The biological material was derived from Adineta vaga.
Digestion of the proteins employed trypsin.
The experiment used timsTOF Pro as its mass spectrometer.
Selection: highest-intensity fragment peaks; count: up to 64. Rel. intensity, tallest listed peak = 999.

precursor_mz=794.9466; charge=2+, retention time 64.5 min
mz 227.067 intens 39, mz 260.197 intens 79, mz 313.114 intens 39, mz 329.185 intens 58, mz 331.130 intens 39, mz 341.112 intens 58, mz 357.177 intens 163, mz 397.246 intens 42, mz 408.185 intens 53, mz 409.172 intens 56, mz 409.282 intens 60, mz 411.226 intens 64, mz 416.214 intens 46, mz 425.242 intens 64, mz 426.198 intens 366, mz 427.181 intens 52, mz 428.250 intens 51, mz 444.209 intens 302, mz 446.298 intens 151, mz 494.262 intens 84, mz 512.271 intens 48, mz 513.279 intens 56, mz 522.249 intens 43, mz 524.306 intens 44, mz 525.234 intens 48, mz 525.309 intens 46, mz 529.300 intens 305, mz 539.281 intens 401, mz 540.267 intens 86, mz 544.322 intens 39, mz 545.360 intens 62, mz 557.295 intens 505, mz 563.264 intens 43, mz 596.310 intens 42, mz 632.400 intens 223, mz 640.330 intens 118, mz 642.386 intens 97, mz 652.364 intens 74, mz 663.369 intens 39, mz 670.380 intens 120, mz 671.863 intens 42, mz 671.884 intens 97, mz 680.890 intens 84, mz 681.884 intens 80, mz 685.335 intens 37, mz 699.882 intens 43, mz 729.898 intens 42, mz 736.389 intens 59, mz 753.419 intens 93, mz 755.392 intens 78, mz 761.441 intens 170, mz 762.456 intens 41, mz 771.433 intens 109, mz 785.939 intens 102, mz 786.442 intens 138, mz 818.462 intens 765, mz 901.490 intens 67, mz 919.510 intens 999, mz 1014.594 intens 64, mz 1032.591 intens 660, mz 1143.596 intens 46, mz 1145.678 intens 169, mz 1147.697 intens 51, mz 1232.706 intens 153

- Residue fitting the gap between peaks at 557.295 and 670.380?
  The spacing of 113.085 matches leucine or isoleucine (L/I), whose residue mass is 113.084.

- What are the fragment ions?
  260.197 → y2
329.185 → a3
357.177 → b3
416.214 → a4
426.198 → b4-18
427.181 → b4-17
444.209 → b4
446.298 → y4
529.300 → a5
539.281 → b5-18
540.267 → b5-17
545.360 → y5
557.295 → b5
632.400 → y6
642.386 → a6
652.364 → b6-18
670.380 → b6
671.884 → y13-18^2
680.890 → y13^2
729.898 → y14-17^2
753.419 → b7-18
761.441 → y7
771.433 → b7
785.939 → precursor-18^2
786.442 → precursor-17^2
818.462 → y8
901.490 → y9-18
919.510 → y9
1014.594 → y10-18
1032.591 → y10
1143.596 → b11
1145.678 → y11
1232.706 → y12

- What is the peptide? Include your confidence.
  IDQSLLTGESVSVIK
Posterior probability: 99%

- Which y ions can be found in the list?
  y2, y4, y5, y6, y7, y8, y9, y10, y11, y12 and y13.

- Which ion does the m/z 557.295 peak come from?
  m/z: 557.295 | Ion: b5 | Description: the first 5 residues (IDQSL), charge 1+

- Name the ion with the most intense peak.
  m/z: 919.510 | Ion: y9 | Description: the last 9 residues (TGESVSVIK), charge 1+

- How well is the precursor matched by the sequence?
  The error is +4.2 ppm, given a calculated m/z of 794.9433.